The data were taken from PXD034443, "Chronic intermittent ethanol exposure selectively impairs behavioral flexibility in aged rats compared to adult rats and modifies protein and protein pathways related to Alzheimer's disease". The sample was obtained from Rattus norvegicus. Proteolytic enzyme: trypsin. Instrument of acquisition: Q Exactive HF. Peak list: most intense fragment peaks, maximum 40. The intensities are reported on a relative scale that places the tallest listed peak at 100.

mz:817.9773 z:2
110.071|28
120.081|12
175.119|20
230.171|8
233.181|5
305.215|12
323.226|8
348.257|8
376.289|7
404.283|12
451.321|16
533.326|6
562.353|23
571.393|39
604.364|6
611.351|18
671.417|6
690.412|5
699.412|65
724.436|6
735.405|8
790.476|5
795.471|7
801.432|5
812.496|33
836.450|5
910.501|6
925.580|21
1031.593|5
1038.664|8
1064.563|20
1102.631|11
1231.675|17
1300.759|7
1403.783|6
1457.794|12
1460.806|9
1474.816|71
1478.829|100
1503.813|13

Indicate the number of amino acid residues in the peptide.
Length: 12 residues.

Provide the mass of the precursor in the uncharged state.
1633.940 Da, found by subtracting 1.00728 from the m/z and multiplying the difference by 2.

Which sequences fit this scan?
[TMTpro]-VEAMTLDLAVLR [firm, 99%]

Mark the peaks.
175.119 is y1, 305.215 is cleaved tag, 376.289 is a1, 404.283 is b1, 533.326 is b2, 571.393 is y5, 604.364 is b3, 735.405 is b4, 836.450 is b5, 1031.593 is y9, 1064.563 is b7, 1102.631 is y10, 1231.675 is y11

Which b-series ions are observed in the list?
b1, b2, b3, b4, b5 and b7.